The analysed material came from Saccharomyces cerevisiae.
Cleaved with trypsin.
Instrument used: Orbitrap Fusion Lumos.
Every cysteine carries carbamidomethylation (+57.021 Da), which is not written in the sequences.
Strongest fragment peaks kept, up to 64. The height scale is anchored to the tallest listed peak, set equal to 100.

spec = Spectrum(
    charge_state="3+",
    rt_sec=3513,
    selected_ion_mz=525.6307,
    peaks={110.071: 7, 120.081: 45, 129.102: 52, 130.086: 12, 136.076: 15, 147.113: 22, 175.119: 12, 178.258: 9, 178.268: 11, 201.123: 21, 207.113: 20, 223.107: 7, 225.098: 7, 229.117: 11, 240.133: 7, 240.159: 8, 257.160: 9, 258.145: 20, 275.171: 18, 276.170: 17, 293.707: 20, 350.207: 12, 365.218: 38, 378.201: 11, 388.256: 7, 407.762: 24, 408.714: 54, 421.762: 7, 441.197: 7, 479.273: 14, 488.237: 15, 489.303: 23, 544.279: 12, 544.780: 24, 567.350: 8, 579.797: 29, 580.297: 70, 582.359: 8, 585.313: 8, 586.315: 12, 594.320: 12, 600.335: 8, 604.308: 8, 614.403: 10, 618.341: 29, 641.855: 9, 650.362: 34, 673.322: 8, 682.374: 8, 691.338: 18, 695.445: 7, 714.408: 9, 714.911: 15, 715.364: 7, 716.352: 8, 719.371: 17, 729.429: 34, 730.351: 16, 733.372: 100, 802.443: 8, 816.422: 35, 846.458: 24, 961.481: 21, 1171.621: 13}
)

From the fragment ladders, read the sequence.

The precursor at m/z 525.6307 with charge 3+ has a neutral mass of 1573.870 Da.

y ions: C-terminus first, starting mass water plus a proton (19.018):
y1 147.113: +128.095 = K
y2 275.171: +128.058 = Q
y3 388.256: +113.085 = L/I
y4 489.303: +101.047 = T
y5 618.341: +129.038 = E
y6 733.372: +115.031 = D
y7 846.458: +113.086 = L/I
y8 961.481: +115.023 = D
y10 1171.621: +210.140 = a gap, perhaps L/I + P
Last y ion to MH+: 403.26 = residues left unassigned

The b ions, taken from the N-terminus, build up from a proton (1.007):
b2 276.170: +275.163 = a gap, perhaps F + K
b 614.403: +338.233 = residues left unassigned
b 729.429: +115.026 = D

Between the cleavages of b 276.170 and y 1171.621, by the precursor mass: 128.09 = K

Partial sequence: <275.163>K<210.140>DLDETLQK. L = Leu or Ile.

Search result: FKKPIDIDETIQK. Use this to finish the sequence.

Gap 275.163 -> FK (275.163)
Gap 210.140 -> PI (210.137)
Total: 1573.872 Da calculated, 1573.870 Da from the precursor.

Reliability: very high, 99%
Matched peaks: 120.08 (immonium F), 129.10 (y1-H2O), 130.09 (y1-NH3), 147.11 (y1), 201.12 (int. ID-CO), 229.12 (int. ID), 257.16 (y2-H2O), 258.15 (y2-NH3), 275.17 (y2), 276.17 (b2), 365.22 (b6++), 388.26 (y3), 421.76 (b7++), 479.27 (b8++), 489.30 (y4), 585.31 (b10-H2O++), 586.32 (y10++), 594.32 (b10++), 600.34 (y5-H2O), 614.40 (b5), 618.34 (y5), 641.86 (b11-H2O++), 650.36 (y11++), 714.41 (y12++), 714.91 (y12++ isotope), 715.36 (y6-H2O), 716.35 (y6-NH3), 729.43 (b6), 733.37 (y6), 846.46 (y7), 961.48 (y8), 1171.62 (y10)